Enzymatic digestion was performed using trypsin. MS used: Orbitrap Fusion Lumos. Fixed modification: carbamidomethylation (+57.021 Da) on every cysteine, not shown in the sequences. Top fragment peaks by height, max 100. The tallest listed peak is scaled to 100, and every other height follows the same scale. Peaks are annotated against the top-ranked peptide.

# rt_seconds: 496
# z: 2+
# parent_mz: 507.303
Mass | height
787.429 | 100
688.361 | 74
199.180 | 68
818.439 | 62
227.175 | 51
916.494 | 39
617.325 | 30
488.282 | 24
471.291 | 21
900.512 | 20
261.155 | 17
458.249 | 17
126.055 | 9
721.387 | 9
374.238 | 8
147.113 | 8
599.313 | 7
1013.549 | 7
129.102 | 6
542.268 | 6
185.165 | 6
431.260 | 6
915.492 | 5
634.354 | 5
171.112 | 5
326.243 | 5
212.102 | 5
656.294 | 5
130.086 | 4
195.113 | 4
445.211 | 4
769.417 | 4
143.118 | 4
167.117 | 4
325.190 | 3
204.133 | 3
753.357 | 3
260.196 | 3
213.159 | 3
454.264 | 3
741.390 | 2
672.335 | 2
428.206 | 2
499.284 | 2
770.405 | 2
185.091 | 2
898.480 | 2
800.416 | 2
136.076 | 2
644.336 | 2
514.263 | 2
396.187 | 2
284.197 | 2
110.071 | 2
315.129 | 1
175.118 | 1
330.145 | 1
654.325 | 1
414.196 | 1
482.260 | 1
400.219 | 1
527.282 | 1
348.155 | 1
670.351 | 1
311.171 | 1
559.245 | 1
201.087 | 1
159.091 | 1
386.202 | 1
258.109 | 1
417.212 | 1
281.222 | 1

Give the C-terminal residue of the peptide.
K, lysine.

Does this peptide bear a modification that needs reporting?
No, none to report.

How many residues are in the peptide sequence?
It contains 11 residues.

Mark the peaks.
129.102 = y1-H2O+; 130.086 = y1-NH3+; 143.118 = int(VA-CO); 147.113 = y1+; 171.112 = int(VA); 185.165 = int(LV-CO); 199.180 = a2+; 201.087 = int(AE); 204.133 = y2+; 213.159 = int(LV); 227.175 = b2+; 258.109 = int(AEG); 261.155 = y3+; 284.197 = int(LVA); 315.129 = int(AEGG); 326.243 = b3+; 374.238 = y4+; 431.260 = y5+; 488.282 = y6+; 599.313 = y7-H2O+; 617.325 = y7+; 670.351 = y8-H2O+; 688.361 = y8+; 769.417 = y9-H2O+; 770.405 = y9-NH3+; 787.429 = y9+; 900.512 = y10+

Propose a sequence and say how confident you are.
LLVAEGGLGGK - 99%

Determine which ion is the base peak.
m/z 787.429 is due to y9+, that is, the last 9 residues (VAEGGLGGK), charge 1+.

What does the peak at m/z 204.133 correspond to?
At m/z 204.133: y2+, corresponding to the last 2 residues (GK), charge 1+.

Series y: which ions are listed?
y1, y2, y3, y4, y5, y6, y7, y8, y9 and y10.

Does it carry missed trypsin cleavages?
Missed sites: 0.